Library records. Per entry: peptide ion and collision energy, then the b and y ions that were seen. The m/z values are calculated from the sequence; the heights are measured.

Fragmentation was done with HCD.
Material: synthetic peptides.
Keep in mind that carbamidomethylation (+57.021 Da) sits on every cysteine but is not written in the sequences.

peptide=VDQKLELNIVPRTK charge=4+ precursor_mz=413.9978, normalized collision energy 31
147.113 | 20 y1
215.103 | 40 b2
251.161 | 60 y4^2
300.695 | 30 y5^2
343.161 | 10 b3
470.759 | 10 b8^2
471.256 | 10 b4
501.314 | 999 y4
518.638 | 20 y13^3
584.340 | 10 b5
591.864 | 20 y10^2
600.383 | 210 y5
655.911 | 40 y11^2
826.467 | 20 b7
827.510 | 40 y7
940.510 | 30 b8

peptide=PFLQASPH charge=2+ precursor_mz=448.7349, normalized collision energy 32
156.077 | 430 y1
245.128 | 470 b2
253.130 | 999 y2
340.162 | 110 y3
358.213 | 120 b3
411.199 | 190 y4
486.271 | 60 b4
539.257 | 120 y5
557.308 | 30 b5
644.340 | 30 b6
652.341 | 300 y6
799.410 | 200 y7

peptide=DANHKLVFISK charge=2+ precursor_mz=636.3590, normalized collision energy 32
147.113 | 410 y1
187.071 | 60 b2
234.145 | 999 y2
347.229 | 190 y3
438.173 | 200 b4
463.248 | 100 b8^2
486.305 | 250 y8^2
494.297 | 230 y4
519.790 | 70 b9^2
543.327 | 210 y9^2
563.306 | 60 b10^2
566.268 | 150 b5
578.846 | 140 y10^2
593.366 | 100 y5
679.352 | 200 b6
706.450 | 310 y6
778.421 | 250 b7
834.545 | 290 y7
925.489 | 250 b8
971.604 | 130 y8
1038.573 | 240 b9
1085.647 | 40 y9
1125.605 | 80 b10

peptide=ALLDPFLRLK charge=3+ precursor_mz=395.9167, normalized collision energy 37
147.113 | 50 y1
185.128 | 190 b2
260.197 | 50 y2
338.729 | 40 y5^2
387.255 | 549 y6^2
416.298 | 130 y3
444.769 | 20 y7^2
529.382 | 649 y4
676.450 | 999 y5
773.503 | 709 y6
888.530 | 40 y7

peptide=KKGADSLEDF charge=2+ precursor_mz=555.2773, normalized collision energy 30
166.086 | 809 y1
257.197 | 90 b2
281.113 | 959 y2
350.703 | 80 b7^2
385.256 | 50 b4
410.156 | 60 y3
415.224 | 190 b8^2
472.738 | 999 b9^2
500.283 | 170 b5
587.315 | 120 b6
610.272 | 10 y5
700.399 | 410 b7
829.441 | 769 b8
944.468 | 470 b9
981.452 | 30 y9

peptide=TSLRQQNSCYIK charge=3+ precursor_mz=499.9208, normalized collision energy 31
147.113 | 250 y1
189.087 | 250 b2
229.640 | 10 b4^2
260.197 | 130 y2
293.669 | 10 b5^2
335.665 | 10 y5^2
357.698 | 20 b6^2
414.720 | 20 b7^2
423.260 | 80 y3
458.272 | 50 b4
583.291 | 110 y4
586.331 | 60 b5
598.796 | 240 y9^2
655.338 | 999 y10^2
670.323 | 210 y5
698.854 | 909 y11^2
714.389 | 60 b6
784.366 | 120 y6
828.432 | 20 b7
912.424 | 10 y7
1040.483 | 10 y8

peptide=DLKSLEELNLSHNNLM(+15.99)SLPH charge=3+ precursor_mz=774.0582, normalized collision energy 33
156.077 | 370 y1
229.118 | 40 b2
253.130 | 999 y2
357.213 | 40 b3
366.214 | 20 y3
444.245 | 70 b4
453.246 | 20 y4
539.759 | 20 y9^2
583.275 | 20 y10^2
600.281 | 20 y5
686.372 | 20 b6
690.362 | 10 b12^2
747.383 | 20 b13^2
753.380 | 20 y13^2
804.405 | 20 b14^2
815.415 | 20 b7
827.408 | 10 y7
860.947 | 10 b15^2
882.423 | 10 y15^2
941.451 | 20 y8
982.481 | 30 y17^2

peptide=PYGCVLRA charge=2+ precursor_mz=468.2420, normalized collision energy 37
246.156 | 30 y2
261.123 | 60 b2
318.145 | 30 b3
359.240 | 50 y3
458.309 | 70 y4
478.175 | 10 b4
618.339 | 100 y5
675.361 | 999 y6
838.424 | 969 y7

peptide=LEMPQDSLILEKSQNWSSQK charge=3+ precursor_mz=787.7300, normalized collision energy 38
147.113 | 100 y1
243.134 | 999 b2
275.171 | 50 y2
362.203 | 160 y3
449.235 | 170 y4
546.775 | 30 y9^2
635.315 | 120 y5
667.839 | 30 y11^2
714.313 | 20 b6
749.358 | 110 y6
824.439 | 30 y14^2
877.416 | 50 y7
881.952 | 30 y15^2
964.448 | 270 y8
994.508 | 30 y17^2
1092.543 | 120 y9
1221.586 | 120 y10
1334.670 | 120 y11
1447.754 | 70 y12